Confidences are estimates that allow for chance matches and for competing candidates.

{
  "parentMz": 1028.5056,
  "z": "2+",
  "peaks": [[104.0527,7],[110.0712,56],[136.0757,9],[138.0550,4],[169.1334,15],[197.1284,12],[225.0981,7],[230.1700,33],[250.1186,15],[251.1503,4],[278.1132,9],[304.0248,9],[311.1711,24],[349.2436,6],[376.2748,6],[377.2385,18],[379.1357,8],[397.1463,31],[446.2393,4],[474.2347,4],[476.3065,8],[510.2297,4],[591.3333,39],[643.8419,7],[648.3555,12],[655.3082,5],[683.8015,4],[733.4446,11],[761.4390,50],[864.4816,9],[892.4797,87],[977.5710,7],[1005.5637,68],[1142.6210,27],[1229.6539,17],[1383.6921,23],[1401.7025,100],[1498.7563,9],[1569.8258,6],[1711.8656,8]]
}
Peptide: [TMT6plex]-FVDGLMIHSGDPVNYY
Confidence: 99%
Lower-ranked matches: none close
Mods: a TMT 6/10/11-plex tag on the N-terminus | Chemical formula: C92[13C]4H139N20[15N]O27S | Precursor mass error: -0.4 ppm | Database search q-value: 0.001 | Protein match: Small ribosomal subunit protein uS3 (RPS3, P23396) | Location: 152-167 | Organism: Homo sapiens | Specificity: one end was not made by the enzyme | Residues whose order the peaks leave open: V13-N14
Matched peaks: 1401.70 b11+, 892.48 b6+, 1005.56 b7+, 110.07 H immonium, 761.44 b5+, 591.33 b3+, 230.17 tag ion, 397.15 internal HSGD, 1142.62 b8+, 311.17 internal PVN, 1383.69 b11-H2O+, 377.24 b1+, 1229.65 b9+, 250.12 internal NY-CO, 169.13 internal PV-CO, 197.13 internal PV, 648.36 b4+, 733.44 a5+, 1498.76 b12+, 864.48 a6+, 136.08 Y immonium, 278.11 internal NY, 476.31 b2+, 1711.87 b14+, 104.05 M immonium, 643.84 b10++, 977.57 a7+, 225.10 internal HS, 349.24 a1+, 655.31 y5+, 474.23 internal PVNY, 251.15 internal IH

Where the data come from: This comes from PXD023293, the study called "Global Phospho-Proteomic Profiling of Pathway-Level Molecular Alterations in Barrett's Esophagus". The sample was sourced from Homo sapiens. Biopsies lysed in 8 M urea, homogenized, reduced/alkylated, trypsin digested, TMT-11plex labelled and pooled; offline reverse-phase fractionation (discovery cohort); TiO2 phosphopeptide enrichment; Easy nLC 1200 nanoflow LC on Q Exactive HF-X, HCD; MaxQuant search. Sample conditions: material: esophageal biopsy; multiplexed: Barrett's esophagus, paired adjacent normal and non-Barrett's control biopsies. Digestion was done with trypsin. Note that the instrument was Q Exactive HF-X. Where isotope peaks gave a fragment's charge, it was converted to its singly charged m/z.